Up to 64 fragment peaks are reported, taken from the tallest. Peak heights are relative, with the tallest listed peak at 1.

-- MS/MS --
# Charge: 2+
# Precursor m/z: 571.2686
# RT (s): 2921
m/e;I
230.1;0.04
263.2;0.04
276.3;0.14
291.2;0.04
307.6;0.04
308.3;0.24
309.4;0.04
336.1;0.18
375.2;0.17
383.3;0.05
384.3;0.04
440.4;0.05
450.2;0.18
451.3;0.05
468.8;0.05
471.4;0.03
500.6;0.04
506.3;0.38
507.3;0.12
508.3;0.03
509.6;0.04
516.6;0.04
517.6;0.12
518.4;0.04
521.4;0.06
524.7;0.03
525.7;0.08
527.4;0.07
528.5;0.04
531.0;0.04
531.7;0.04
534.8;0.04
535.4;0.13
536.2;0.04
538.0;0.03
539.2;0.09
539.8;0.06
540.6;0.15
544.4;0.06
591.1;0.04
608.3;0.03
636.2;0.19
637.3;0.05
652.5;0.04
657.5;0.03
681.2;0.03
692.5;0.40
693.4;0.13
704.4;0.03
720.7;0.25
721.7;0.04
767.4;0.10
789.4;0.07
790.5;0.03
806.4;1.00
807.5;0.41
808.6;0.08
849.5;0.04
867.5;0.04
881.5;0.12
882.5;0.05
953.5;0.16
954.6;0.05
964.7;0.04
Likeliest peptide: [+57.0215]-MFNWMVTR
Probability: 0.80
Also possible: M[+57.0215]FNWMVTR (0.05)
Fragment matches, assuming the first:
y2+ +TR	276.3
y3+ +V	375.2
y4+ +M	506.3
y5+ +W	692.5
y6+ +N	806.4
y7+ +F	953.5
b2+ +[+57.0215]-MF	336.1
b3+ +N	450.2
b4+ +W	636.2
b5+ +M	767.4
y6-NH3+	789.4
a2+	308.3
a4+	608.3
b3+ isotope	451.3
y4+ isotope	507.3
b4+ isotope	637.3
y5+ isotope	693.4
y6-NH3+ isotope	790.5
y6+ isotope	807.5
y7+ isotope	954.6

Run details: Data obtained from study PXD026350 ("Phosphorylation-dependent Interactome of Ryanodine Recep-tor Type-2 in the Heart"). This sample is of Mus musculus origin. The study maps proteins that bind the cardiac ryanodine receptor RyR2 in mouse ventricles and asks how phosphorylation at serine 2814 changes these interactions. Wild-type ventricular lysates were pulled down with anti-RyR2 antibody, IgG isotype control or beads only. Parallel anti-RyR2 pull-downs were done from wild-type, S2814A (non-phosphorylatable) and S2814D (phosphomimetic) knock-in mice. Conditions of this sample: material: heart ventricle lysate; treatment: anti-RyR2 antibody. Enzymatic digestion was performed using trypsin. Tandem mass spectra were obtained on LTQ Orbitrap Discovery by means of CID fragmentation. Fragment tolerance: 0.5 m/z.